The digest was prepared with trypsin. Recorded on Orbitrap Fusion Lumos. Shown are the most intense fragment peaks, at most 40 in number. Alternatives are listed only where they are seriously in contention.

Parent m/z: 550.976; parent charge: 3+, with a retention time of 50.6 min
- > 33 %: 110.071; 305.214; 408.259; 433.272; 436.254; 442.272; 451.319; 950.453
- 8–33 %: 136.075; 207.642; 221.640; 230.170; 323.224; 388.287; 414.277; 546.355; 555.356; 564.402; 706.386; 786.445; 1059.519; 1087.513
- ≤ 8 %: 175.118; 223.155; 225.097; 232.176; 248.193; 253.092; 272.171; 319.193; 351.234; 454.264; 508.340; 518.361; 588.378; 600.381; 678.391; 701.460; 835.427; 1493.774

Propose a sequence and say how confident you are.
  (tmtpro)-QIC(cam)EDHIK(tmtpro) (confidence 99%)

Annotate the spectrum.
110.07 Imm-H
225.10 internal DH-CO
253.09 internal DH
305.21 intact tag
351.23 y3 2+
433.27 b1
451.32 y1
518.36 a2
546.36 b2
564.40 y2
678.39 a3
701.46 y3
706.39 b3
835.43 b4
950.45 b5
1059.52 a6
1087.51 b6

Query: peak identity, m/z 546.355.
m/z 546.355 = b2; the first 2 residues (QI), charge 1+.

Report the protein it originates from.
Cullin-4B (Cul4b, A2A432), residues 319 to 326.